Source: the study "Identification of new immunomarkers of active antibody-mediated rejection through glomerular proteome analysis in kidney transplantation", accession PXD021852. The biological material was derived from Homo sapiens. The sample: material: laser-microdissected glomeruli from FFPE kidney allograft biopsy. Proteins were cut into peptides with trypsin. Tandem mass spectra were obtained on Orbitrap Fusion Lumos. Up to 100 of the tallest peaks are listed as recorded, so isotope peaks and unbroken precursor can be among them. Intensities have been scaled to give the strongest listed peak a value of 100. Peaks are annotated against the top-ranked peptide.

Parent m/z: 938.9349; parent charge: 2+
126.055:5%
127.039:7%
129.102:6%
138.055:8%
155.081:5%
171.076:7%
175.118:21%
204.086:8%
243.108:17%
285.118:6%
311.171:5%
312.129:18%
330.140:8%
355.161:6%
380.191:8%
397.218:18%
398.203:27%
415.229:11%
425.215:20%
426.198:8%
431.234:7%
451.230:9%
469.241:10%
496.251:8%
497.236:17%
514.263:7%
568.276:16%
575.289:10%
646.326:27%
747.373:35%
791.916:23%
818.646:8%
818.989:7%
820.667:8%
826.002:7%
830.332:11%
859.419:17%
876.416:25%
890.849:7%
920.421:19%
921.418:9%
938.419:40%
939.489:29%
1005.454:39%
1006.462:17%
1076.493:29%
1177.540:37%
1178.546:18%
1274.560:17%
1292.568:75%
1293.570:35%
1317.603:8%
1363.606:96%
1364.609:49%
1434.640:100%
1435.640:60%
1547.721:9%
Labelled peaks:
- y1 +R, 175.12
- y4 +AQG, 431.23
- y6 +GS, 575.29
- y7 +A, 646.33
- y8 +T, 747.37
- y9 +E, 876.42
- y10 +E, 1005.45
- y11 +A, 1076.49
- y12 +T, 1177.54
- y13 +S(fo), 1292.57
- y14 +A, 1363.61
- y15 +A, 1434.64
- y16 +L, 1547.72
- b3 +AGN, 243.11
- b4 +S, 330.14
- b6 +LA, 514.26
- y13-H2O, 1274.56
- b4-H2O, 312.13
- b5-H2O, 425.22
- b5-NH3, 426.20
- b6-H2O, 496.25
- b6-NH3, 497.24
- b7-NH3, 568.28
- y10+i, 1006.46
- y12+i, 1178.55
- y13+i, 1293.57
- y14+i, 1364.61
- y15+i, 1435.64
First choice: AGNSLAAS(fo)TAEETAGSAQGR
Conf.: very likely, 90%
Modified residues: formylation on S8
Chemical formula: C73H121N25O33
Mass error: -0.3 ppm
From protein: Laminin subunit beta-2 (LAMB2, P55268)
Protein positions: 1675-1694
Residues whose order the peaks leave open: A1-N3, G15-S16, A17-G19